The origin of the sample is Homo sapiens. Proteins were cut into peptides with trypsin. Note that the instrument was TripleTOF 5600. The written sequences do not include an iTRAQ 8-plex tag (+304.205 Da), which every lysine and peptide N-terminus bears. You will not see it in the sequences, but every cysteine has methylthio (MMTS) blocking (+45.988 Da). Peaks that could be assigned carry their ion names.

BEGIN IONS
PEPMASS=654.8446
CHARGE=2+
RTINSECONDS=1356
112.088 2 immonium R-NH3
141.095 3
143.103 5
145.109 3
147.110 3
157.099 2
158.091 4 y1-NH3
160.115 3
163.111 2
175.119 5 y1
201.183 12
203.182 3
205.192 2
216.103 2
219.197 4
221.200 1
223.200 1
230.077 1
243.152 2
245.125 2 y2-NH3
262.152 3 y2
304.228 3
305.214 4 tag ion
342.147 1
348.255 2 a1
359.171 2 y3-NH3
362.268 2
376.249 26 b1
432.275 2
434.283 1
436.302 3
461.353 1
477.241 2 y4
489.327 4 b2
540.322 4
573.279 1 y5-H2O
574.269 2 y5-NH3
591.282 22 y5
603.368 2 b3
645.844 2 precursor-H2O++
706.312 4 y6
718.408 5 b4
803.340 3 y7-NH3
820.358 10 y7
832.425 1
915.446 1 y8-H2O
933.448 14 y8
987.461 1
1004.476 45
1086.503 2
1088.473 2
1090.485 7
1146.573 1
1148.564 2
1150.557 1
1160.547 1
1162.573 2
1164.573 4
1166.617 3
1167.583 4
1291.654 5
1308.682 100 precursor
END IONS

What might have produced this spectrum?
  AINDNTNSR, 99%